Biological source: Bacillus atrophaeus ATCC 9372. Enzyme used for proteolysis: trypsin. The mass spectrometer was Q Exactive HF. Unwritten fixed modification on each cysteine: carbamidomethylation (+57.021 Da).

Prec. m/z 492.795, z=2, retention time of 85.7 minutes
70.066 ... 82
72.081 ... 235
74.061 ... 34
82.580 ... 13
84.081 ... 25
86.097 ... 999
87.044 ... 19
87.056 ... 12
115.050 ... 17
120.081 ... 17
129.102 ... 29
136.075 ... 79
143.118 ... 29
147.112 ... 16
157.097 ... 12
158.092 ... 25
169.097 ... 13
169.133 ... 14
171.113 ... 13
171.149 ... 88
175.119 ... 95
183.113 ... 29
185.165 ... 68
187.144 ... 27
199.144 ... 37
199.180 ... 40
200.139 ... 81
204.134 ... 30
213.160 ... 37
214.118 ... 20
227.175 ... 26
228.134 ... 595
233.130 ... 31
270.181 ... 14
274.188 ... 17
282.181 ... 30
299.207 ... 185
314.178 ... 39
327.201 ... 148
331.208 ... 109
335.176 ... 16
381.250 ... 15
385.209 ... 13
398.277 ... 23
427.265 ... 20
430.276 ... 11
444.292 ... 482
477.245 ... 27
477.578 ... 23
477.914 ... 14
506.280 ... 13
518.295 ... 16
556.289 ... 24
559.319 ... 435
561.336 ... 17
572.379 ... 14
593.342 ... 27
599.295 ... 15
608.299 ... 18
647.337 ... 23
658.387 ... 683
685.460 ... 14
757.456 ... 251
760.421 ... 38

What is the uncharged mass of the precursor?
983.575 Da, obtained as 2 × (m/z − 1.00728).

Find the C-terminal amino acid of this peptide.
R, that is, arginine.

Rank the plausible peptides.
GGLVVDIGVR (99%)

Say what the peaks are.
immonium V (72.081), immonium L/I (86.097), a2 (87.056), b2 (115.050), int(GV-CO) (129.102), int(GL-CO) (143.118), int(GV) (157.097), y1-NH3 (158.092), int(GL) (171.113), int(VV-CO) (171.149), y1 (175.119), int(LV-CO) (185.165), int(VV) (199.144), a3 (200.139), int(LV) (213.160), b3 (228.134), int(GLV) (270.181), y2 (274.188), a4 (299.207), y3-NH3 (314.178), b4 (327.201), y3 (331.208), int(VDIG) (385.209), y4-NH3 (427.265), y4 (444.292), y5 (559.319), y6 (658.387), y7 (757.456)